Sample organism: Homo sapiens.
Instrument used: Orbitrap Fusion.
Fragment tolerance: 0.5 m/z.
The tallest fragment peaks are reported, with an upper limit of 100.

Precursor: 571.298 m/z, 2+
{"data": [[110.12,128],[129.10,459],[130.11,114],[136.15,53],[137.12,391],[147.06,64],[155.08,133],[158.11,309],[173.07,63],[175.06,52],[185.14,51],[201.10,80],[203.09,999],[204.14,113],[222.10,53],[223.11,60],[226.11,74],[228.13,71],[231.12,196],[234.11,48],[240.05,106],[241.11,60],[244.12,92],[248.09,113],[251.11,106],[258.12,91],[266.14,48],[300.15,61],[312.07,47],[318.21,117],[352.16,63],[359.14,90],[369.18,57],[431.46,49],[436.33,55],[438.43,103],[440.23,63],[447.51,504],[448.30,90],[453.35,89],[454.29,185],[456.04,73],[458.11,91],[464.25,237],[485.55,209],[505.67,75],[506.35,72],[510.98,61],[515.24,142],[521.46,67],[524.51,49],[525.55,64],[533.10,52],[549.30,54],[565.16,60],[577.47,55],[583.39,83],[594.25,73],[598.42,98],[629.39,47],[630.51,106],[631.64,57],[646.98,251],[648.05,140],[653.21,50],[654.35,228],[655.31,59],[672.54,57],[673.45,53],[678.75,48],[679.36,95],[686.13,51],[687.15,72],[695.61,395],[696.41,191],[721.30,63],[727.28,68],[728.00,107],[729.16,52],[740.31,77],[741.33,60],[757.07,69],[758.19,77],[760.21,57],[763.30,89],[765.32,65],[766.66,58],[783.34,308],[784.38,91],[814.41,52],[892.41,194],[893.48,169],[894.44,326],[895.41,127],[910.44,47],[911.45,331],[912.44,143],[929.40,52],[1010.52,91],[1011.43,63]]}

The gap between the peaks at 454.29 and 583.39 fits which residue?
A gap of 129.10 fits glutamate (E), residue mass 129.04.

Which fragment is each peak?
{"155.08": "y1", "318.21": "y2", "454.29": "y3", "583.39": "y4", "654.35": "y5", "783.34": "y6", "911.45": "y7", "1010.52": "y8", "231.12": "b2", "359.14": "b3", "137.12": "y1-18", "300.15": "y2-18", "436.33": "y3-18", "765.32": "y6-18", "894.44": "y7-17", "203.09": "a2", "136.15": "immonium Y", "655.31": "y5 13C", "784.38": "y6 13C", "895.41": "y7-17 13C", "912.44": "y7 13C", "1011.43": "y8 13C"}

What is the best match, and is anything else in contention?
MVQEAEK[+8.0142]YK[+8.0142]
Probability correct: 99%

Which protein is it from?
Heat shock cognate 71 kDa protein (HSPA8, P11142), residues 518 to 526 (other genes whose proteins hold it: 2).